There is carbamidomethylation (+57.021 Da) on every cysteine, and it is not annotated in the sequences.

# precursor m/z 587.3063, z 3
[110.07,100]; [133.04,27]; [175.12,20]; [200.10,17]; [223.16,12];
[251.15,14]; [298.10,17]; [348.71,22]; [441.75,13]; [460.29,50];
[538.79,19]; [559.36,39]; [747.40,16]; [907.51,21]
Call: ATCHLAQAPNHVVVSR
Match confidence: 0.90
Also possible: none in contention
Error: +1.3 ppm
Matched intensity: 88%
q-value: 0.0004
Observed mass: 1758.897 Da
Order taken from the database: A1-A8, P9-N10, V13-S15
Identified fragments: 175.12 y1 | 460.29 y4 | 559.36 y5 | 348.71 y6²⁺ | 907.51 y8 | 200.10 internal AQ | 223.16 internal HL-CO | 251.15 internal HL | 298.10 internal CH | 110.07 imm H | 133.04 imm C(cam)

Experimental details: This one is from Rattus norvegicus. Sample details: method: nanoLC-MS/MS, data-dependent acquisition, label-free. Protein digestion was performed with trypsin.